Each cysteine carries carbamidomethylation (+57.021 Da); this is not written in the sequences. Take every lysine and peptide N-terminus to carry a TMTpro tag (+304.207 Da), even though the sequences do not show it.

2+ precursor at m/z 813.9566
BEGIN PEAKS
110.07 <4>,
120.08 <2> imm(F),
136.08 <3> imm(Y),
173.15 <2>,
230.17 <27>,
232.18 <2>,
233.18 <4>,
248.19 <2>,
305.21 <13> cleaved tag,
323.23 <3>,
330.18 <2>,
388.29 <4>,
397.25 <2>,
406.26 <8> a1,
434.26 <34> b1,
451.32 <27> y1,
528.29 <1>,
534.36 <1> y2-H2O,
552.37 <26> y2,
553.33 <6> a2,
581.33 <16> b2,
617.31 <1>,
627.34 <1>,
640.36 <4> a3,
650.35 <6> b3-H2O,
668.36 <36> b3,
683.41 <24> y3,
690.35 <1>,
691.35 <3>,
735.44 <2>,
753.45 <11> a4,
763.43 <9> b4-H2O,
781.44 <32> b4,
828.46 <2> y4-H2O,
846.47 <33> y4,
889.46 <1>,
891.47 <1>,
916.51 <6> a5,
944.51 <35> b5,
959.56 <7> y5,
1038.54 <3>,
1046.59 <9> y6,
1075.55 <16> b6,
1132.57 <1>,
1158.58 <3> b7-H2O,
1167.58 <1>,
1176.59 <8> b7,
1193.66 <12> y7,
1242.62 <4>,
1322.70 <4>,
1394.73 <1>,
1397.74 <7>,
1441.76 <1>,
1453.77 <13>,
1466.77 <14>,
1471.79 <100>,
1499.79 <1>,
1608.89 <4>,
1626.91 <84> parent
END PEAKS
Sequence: EFSIYMTK, 99%
PTMs: only the fixed ones
Error: +0.1 ppm
Explained intensity: 68%
Backbone bonds with an ion: 7 of 7
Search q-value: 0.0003
Source protein: Aspartate aminotransferase (GOT2, A0A9F2R7H5)
Protein positions: 391-398

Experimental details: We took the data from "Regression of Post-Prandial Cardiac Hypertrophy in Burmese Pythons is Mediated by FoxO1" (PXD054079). The material is from Python bivittatus. Sample details: material: heart ventricle tissue; mixed: pooled feeding timepoints (TMT multiplex). The proteins had been digested by trypsin. Instrument | Q Exactive HF-X. These are deconvoluted peaks, so an ion of higher charge, the precursor included, can appear at its 1+ m/z.